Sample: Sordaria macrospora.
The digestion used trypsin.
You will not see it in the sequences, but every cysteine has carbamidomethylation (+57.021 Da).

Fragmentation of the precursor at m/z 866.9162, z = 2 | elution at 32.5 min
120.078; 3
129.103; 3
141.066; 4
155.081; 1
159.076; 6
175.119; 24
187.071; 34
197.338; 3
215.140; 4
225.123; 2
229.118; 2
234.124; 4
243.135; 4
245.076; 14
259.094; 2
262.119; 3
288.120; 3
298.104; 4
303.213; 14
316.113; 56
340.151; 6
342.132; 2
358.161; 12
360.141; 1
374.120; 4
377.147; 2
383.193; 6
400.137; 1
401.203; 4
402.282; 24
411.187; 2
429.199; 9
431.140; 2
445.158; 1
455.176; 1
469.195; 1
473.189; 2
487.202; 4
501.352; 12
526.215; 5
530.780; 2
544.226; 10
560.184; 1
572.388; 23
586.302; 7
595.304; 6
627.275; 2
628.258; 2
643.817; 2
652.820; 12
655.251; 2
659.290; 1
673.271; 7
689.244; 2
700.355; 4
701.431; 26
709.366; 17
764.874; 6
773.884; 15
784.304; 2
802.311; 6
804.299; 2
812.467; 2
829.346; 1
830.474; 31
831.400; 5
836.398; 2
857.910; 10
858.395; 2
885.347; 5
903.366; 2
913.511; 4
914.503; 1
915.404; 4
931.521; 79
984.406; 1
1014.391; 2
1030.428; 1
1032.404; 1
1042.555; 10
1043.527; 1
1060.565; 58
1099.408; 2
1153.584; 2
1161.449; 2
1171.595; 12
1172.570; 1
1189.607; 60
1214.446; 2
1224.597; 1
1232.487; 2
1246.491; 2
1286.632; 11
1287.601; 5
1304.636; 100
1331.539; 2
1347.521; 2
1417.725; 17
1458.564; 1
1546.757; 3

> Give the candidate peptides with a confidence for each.
ADELDEETEEAVVKR
Match confidence: secure
Also possible: n/a

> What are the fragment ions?
a2 (159.076), y1 (175.119), b2 (187.071), EL-CO internal (215.140), EL-H2O internal (225.123), LD internal (229.118), EL internal (243.135), DE internal (245.076), EE internal (259.094), a3 (288.120), b3-H2O (298.104), y2 (303.213), b3 (316.113), DEL-H2O internal (340.151), EET-H2O internal (342.132), DEL internal (358.161), EET internal (360.141), DEE internal (374.120), a4 (401.203), y3 (402.282), b4-H2O (411.187), b4 (429.199), DELD internal (473.189), ELDE internal (487.202), y4 (501.352), b5-H2O (526.215), y9++ (530.780), b5 (544.226), y5 (572.388), y10-H2O++ (586.302), y10++ (595.304), y11-H2O++ (643.817), y11++ (652.820), b6-H2O (655.251), b6 (673.271), y12-H2O++ (700.355), y6 (701.431), y12++ (709.366), y13-H2O++ (764.874), y13++ (773.884), b7-H2O (784.304), b7 (802.311), y7-H2O (812.467), y7 (830.474), y14++ (831.400), precursor-H2O++ (857.910), precursor-NH3++ (858.395), b8-H2O (885.347), b8 (903.366), y8-H2O (913.511), y8-NH3 (914.503), y8 (931.521), b9-H2O (1014.391), b9 (1032.404), y9-H2O (1042.555), y9-NH3 (1043.527), y9 (1060.565), b10 (1161.449), y10-H2O (1171.595), y10-NH3 (1172.570), y10 (1189.607), b11 (1232.487), y11-H2O (1286.632), y11-NH3 (1287.601), y11 (1304.636), b12 (1331.539), y12 (1417.725), y13 (1546.757)

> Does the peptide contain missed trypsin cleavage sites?
1 skipped, after K14.